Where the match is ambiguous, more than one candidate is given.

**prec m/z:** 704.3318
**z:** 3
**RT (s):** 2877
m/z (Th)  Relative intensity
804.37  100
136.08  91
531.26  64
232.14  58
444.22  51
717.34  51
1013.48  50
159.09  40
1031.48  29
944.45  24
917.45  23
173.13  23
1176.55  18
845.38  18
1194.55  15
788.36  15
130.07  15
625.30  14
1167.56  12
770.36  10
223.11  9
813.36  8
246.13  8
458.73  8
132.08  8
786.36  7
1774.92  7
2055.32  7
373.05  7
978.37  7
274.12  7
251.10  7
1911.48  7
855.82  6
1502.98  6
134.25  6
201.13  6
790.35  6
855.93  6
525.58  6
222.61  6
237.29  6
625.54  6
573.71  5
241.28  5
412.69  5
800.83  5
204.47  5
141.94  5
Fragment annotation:
| m/z | ion |
|---|---|
| 232.14 | y2 |
| 444.22 | y4 |
| 222.61 | y4^2 |
| 531.26 | y5 |
| 717.34 | y6 |
| 804.37 | y7 |
| 917.45 | y8 |
| 1167.56 | y10 |
| 201.13 | b2 |
| 625.30 | b6 |
| 788.36 | b7 |
| 845.38 | b8 |
| 944.45 | b9 |
| 1031.48 | b10 |
| 1194.55 | b11 |
| 786.36 | y7-H2O |
| 770.36 | b7-H2O |
| 1013.48 | b10-H2O |
| 1176.55 | b11-H2O |
| 173.13 | a2 |
| 223.11 | internal SY-CO |
| 246.13 | internal SW-CO |
| 251.10 | internal SY |
| 274.12 | internal SW |
| 136.08 | imm(Y) |
| 159.09 | imm(W) |
ID: SLEGHTYGVSYLSWSPDGR, 0.99
Precursor mass error: -1.0 ppm | Share of listed intensity explained: 83% | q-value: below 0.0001 | Protein: WD repeat-containing protein 26 (LOC113497806, A0A7E5VZ16)

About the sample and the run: Sample origin: Trichoplusia ni. Sample conditions: strain: High Five cells; material: purified recombinant human UBR4/KCMF1/CALM1 complex with copurified insect proteins; extract: HisTrap affinity and size-exclusion purification. Digested with trypsin. For these measurements the instrument was Orbitrap Exploris 480 and fragmentation was done by HCD.